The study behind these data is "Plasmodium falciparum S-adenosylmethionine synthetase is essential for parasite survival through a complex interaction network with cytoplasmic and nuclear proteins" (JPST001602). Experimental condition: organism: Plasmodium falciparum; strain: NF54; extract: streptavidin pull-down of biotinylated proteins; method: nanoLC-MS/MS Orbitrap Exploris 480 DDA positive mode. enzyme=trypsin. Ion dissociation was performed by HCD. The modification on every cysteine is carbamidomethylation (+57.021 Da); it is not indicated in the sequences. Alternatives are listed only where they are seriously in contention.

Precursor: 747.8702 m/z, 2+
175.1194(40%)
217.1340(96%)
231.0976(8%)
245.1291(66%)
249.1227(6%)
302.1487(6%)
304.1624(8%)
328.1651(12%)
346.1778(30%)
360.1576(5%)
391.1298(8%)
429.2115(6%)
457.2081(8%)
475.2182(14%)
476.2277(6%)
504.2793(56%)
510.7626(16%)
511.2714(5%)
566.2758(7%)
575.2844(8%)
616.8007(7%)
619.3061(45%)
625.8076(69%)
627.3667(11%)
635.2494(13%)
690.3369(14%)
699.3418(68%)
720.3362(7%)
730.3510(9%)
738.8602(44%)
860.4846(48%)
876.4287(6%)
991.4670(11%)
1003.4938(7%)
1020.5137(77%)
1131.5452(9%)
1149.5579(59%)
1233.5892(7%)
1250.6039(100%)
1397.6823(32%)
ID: PFTECLKDTVER, probability 99%
Monoisotopic mass: 1493.7184 Da
Intensity explained: 95%
Backbone bonds with an ion: 9 of 11
Precursor neutral mass: 1493.726 Da
Order not fixed by the main ion series: L6-K7, T9-V10
Peak annotations: y10+ at 1250.6039, a2+ at 217.1340, y8+ at 1020.5137, y10++ at 625.8076, y11++ at 699.3418, b2+ at 245.1291, y9+ at 1149.5579, y4+ at 504.2793, y7+ at 860.4846, y5+ at 619.3061, p-H2O++ at 738.8602, y1+ at 175.1194, y11+ at 1397.6823, b3+ at 346.1778, y8++ at 510.7626, b4+ at 475.2182, y11-H2O++ at 690.3369, b5+ at 635.2494, b3-H2O+ at 328.1651, b8+ at 991.4670, y9-H2O+ at 1131.5452, y9++ at 575.2844, int TEC at 391.1298, b4-H2O+ at 457.2081, y2+ at 304.1624, int TE at 231.0976, y10-NH3+ at 1233.5892, y10-H2O++ at 616.8007, y9-H2O++ at 566.2758, y8-NH3+ at 1003.4938, b7+ at 876.4287, int FT at 249.1227